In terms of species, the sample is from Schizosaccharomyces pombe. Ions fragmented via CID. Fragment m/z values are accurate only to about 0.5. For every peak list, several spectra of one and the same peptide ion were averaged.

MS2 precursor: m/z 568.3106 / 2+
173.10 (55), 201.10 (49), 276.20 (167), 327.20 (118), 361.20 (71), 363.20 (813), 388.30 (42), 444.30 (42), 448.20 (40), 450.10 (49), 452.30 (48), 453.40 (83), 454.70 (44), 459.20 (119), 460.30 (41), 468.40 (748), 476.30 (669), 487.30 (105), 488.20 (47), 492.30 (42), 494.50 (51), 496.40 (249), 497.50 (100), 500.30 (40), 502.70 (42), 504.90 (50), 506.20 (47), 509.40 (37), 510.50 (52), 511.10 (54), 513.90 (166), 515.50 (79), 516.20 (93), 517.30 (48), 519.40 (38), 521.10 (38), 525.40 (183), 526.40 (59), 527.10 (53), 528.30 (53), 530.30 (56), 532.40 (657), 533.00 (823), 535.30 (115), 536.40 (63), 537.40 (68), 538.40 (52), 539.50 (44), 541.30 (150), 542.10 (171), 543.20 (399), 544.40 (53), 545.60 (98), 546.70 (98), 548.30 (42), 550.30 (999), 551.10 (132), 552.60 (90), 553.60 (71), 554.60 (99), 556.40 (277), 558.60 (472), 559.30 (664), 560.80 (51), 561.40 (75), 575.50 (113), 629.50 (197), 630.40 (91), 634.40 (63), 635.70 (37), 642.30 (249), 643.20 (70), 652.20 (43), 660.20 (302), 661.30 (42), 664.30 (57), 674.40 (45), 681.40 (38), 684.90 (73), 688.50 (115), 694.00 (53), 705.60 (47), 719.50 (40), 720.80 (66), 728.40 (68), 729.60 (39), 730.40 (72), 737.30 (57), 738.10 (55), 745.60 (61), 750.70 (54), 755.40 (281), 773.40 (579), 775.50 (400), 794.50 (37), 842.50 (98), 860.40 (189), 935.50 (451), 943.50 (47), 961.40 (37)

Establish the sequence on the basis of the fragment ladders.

The precursor at m/z 568.3106 with charge 2+ has a neutral mass of 1134.607 Da.

y series (read from the C-terminus; start 19.018, water plus a proton):
y2 276.20: +257.18 = a gap that may be A + W, or E + K/Q, or R + T (this step gives no order)
y3 363.20: +87.00 = S
y4 476.30: +113.10 = L/I
y5 575.50: +99.20 = V
y6 688.50: +113.00 = L/I
y7 775.50: +87.00 = S
y 935.50: +160.00 = a gap that may be C + G (this step gives no order)
Between the last y ion and the whole peptide (MH+): 200.11 = a gap that may be A + E, or C + P, or L/I + S, or T + V (this step gives no order)

b fragments, read from the N-terminus, starting with one proton (1.007):
b2 201.10: +200.09 = a gap that may be A + E, or C + P, or L/I + S, or T + V (this step gives no order)
b 361.20: +160.10 = a gap that may be C + G (this step gives no order)
b 448.20: +87.00 = S
b 561.40: +113.20 = L/I
b 660.20: +98.80 = V
b 773.40: +113.20 = L/I
b 860.40: +87.00 = S
Subtracting water and the last b ion from MH+: 257.20 = a gap that may be A + W, or E + K/Q, or R + T (this step gives no order)

What the steps support is <200.09><160.10>SLVLS<257.18>; they leave the rest open. Any L could be I.

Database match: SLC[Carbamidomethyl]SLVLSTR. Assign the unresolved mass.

SL weighs 200.116, for the gap of 200.09.
C[Carbamidomethyl] weighs 160.031, for the gap of 160.10.
TR weighs 257.149, for the gap of 257.18.
Calculated mass 1134.607 Da; observed 1134.607 Da.

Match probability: 99%
Ion assignments: 173.10 (a2), 201.10 (b2), 276.20 (y2), 361.20 (b3), 363.20 (y3), 448.20 (b4), 459.20 (y4-NH3 or y8-H2O++), 468.40 (y8++), 476.30 (y4), 559.30 (precursor-H2O++), 561.40 (b5), 575.50 (y5), 642.30 (b6-H2O), 643.20 (b6-H2O M+1), 660.20 (b6), 661.30 (b6 M+1), 688.50 (y6), 755.40 (b7-H2O), 773.40 (b7), 775.50 (y7), 842.50 (b8-H2O), 860.40 (b8), 935.50 (y8), 943.50 (b9-H2O)